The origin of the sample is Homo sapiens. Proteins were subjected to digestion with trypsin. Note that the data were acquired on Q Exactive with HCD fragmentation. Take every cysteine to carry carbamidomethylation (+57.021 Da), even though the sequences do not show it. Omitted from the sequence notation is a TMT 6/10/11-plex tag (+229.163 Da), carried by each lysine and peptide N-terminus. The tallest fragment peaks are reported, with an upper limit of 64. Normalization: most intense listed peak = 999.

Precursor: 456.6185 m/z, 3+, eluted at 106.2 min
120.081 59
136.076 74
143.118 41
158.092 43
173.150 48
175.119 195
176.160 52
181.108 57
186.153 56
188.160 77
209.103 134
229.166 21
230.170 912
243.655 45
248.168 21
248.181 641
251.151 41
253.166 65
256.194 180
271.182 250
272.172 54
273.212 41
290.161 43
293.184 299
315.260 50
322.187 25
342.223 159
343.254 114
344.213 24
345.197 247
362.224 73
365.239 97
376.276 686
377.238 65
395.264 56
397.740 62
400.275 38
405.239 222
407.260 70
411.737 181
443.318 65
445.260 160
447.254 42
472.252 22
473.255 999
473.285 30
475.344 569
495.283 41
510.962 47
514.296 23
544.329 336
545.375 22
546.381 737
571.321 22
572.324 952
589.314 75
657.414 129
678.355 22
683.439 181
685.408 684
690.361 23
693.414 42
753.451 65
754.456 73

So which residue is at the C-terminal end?
Lysine (K)

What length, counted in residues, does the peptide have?
Residues: 8.

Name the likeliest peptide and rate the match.
DQVLHAVK - 99%

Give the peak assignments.
376.276,y1 +K
475.344,y2 +V
546.381,y3 +A
683.439,y4 +H
342.223,y4²⁺
345.197,b1 +D
473.255,b2 +Q
572.324,b3 +V
685.408,b4 +L
411.737,b5²⁺ +H
447.254,b6²⁺ +A
445.260,a2
544.329,a3
657.414,a4
181.108,int. HA-CO
209.103,int. HA
251.151,int. LH
322.187,int. LHA
230.170,whole tag